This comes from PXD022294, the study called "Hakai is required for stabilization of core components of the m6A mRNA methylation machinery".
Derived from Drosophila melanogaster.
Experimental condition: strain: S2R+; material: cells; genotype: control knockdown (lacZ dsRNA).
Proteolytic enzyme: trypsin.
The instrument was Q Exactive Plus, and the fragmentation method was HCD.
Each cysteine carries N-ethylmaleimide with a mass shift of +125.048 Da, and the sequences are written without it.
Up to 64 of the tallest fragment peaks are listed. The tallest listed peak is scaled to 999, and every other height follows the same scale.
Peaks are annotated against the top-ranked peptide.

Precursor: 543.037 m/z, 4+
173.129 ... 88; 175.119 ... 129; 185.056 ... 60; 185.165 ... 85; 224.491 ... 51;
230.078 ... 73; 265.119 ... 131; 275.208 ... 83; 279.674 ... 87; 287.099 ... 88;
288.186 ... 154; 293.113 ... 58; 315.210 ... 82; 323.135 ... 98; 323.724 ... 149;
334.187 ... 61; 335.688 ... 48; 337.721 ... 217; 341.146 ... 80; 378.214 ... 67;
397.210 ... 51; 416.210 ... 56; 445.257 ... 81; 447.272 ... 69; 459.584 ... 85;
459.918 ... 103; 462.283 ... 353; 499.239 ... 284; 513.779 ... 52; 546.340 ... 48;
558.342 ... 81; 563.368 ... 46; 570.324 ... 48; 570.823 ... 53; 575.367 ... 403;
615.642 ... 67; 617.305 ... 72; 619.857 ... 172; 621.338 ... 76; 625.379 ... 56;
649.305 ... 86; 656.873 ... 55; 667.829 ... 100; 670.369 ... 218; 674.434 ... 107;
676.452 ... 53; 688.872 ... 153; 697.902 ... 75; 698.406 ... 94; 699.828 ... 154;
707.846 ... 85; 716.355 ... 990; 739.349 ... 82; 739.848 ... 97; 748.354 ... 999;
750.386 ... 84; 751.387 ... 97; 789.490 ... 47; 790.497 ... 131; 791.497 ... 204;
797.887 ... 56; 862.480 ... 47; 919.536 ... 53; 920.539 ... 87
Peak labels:
- y1 +R, 175.119
- y5++, 397.210
- y9++, 649.305
- y10++ +T, 699.828
- y11++ +P, 748.354
- y11+++, 499.239
- y12++ +V, 797.887
- y14+++ +HL, 615.642
- b4, 462.283
- b5 +L, 575.367
- b5++, 288.186
- b6 +V, 674.434
- b6++, 337.721
- b12++, 688.872
- b12+++, 459.584
- y9-CH4SO++, 617.305
- y10-CH4SO++, 667.829
- y11-CH4SO++, 716.355
- y11-H2O++, 739.349
- b4-NH3, 445.257
- b5-NH3, 558.342
- b5-NH3++, 279.674
- internal PVH, 334.187
- internal PVHL, 447.272
- internal PVHLV, 546.340
- b12+++ isotope, 459.918
- y11-H2O++ isotope, 739.848
Likeliest peptide: KPVHLVPTEM[Oxidation]VEREFWR
ID confidence: 0.99
Modified residues: oxidation on M10; Formula: C99H153N27O26S; Precursor neutral mass: 2168.119 Da